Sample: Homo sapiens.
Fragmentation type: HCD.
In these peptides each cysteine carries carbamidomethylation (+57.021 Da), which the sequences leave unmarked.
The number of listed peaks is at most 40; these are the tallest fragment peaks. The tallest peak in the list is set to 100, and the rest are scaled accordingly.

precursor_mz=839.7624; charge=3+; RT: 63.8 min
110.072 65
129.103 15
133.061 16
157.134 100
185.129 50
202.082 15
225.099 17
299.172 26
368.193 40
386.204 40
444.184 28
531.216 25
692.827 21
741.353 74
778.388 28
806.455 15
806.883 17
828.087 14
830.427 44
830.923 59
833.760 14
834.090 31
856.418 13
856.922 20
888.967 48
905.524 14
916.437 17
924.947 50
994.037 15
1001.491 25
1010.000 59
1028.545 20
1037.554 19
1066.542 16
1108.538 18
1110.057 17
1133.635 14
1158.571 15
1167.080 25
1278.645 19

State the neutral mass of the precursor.
The neutral mass is 2516.265 Da, from (m/z − 1.00728) × 3.

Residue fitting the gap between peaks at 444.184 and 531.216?
gap=87.032; residue=serine (S); residue mass=87.032

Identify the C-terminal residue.
Asparagine (N).

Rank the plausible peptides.
1. AINSLGIHVLDSSRPTDPLSHSSN (99%)

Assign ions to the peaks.
m/z 157.134: a2+
m/z 741.353: y7+
m/z 110.072: imm(H)
m/z 1010.000: y19++
m/z 924.947: y17++
m/z 185.129: b2+
m/z 888.967: b17++
m/z 368.193: b4-H2O+
m/z 386.204: b4+
m/z 834.090: prec-NH3+++
m/z 444.184: y4+
m/z 778.388: y22+++
m/z 299.172: b3+
m/z 531.216: y5+
m/z 1167.080: y22++
m/z 1001.491: y19-NH3++
m/z 692.827: y13++
m/z 856.922: y16++ iso1
m/z 1028.545: b20-H2O++
m/z 1037.554: b20++
m/z 1110.057: y21++
m/z 806.883: y15++
m/z 916.437: y17-NH3++
m/z 225.099: internal SH
m/z 1066.542: y20++
m/z 133.061: y1+
m/z 806.455: b8+
m/z 1158.571: y22-NH3++
m/z 202.082: y2-H2O+
m/z 994.037: b19++
m/z 833.760: prec-H2O+++
m/z 905.524: b9+
m/z 1133.635: b11+
m/z 856.418: y16++